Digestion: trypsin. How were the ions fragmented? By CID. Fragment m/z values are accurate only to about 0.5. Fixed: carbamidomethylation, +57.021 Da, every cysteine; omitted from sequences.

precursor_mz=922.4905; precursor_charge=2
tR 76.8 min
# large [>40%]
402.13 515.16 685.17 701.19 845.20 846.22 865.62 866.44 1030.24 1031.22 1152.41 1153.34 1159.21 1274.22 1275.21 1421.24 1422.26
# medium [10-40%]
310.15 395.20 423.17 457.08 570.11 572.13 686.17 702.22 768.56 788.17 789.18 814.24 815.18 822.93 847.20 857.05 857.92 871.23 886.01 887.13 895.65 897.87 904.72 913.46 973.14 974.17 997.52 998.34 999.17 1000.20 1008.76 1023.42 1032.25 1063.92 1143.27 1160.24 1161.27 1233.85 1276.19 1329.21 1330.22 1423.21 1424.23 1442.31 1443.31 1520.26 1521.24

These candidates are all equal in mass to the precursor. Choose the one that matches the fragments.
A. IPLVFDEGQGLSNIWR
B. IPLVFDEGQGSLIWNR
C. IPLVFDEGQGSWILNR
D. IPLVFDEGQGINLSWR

C, that is, IPLVFDEGQGSWILNR. b and y ions matched to peaks: 15 for A, 17 for B, 21 for C and 15 for D.

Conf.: confident
Peak annotations:
a4 395.20
y3 402.13
b4 423.17
y4 515.16
b5 570.11
b6 685.17
b6+i 686.17
y5 701.19
y5+i 702.22
y6 788.17
b7 814.24
b7+i 815.18
y7 845.20
y7+i 846.22
y15(2+) 865.62
b8 871.23
precursor-H2O(2+) 913.46
y8 973.14
y8+i 974.17
b9 999.17
b9+i 1000.20
y9 1030.24
y9+i 1031.22
b11 1143.27
y10 1159.21
y10+i 1160.24
y11 1274.22
y11+i 1275.21
b12 1329.21
b12+i 1330.22
y12 1421.24
y12+i 1422.26
b13 1442.31
b13+i 1443.31